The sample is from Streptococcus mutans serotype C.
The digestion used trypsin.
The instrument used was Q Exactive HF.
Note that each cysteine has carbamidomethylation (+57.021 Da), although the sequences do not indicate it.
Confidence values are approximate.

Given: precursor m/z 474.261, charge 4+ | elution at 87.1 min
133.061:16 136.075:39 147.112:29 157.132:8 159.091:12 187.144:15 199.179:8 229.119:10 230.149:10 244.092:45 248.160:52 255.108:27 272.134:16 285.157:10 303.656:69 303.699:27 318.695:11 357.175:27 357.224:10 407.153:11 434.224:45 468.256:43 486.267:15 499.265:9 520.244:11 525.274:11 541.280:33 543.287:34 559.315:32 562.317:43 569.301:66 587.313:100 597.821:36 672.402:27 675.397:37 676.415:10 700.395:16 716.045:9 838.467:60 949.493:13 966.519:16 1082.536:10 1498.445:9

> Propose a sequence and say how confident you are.
DRLTTILDQYIKGETK - 0.99

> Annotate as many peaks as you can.
m/z 136.075: imm. Y
m/z 147.112: y1
m/z 229.119: int(LD)
m/z 230.149: y2-H2O
m/z 244.092: int(DQ)
m/z 248.160: y2
m/z 255.108: b2-NH3
m/z 272.134: b2
m/z 285.157: b5-H2O^2+
m/z 357.175: int(LDQ)
m/z 357.224: a3
m/z 407.153: int(DQY)
m/z 434.224: y4
m/z 468.256: b4-H2O
m/z 486.267: b4
m/z 541.280: y9^2+
m/z 559.315: a5
m/z 562.317: y5
m/z 569.301: b5-H2O
m/z 587.313: b5
m/z 597.821: y10^2+
m/z 672.402: a6
m/z 675.397: y6
m/z 700.395: b6
m/z 838.467: y7
m/z 949.493: y8-NH3
m/z 966.519: y8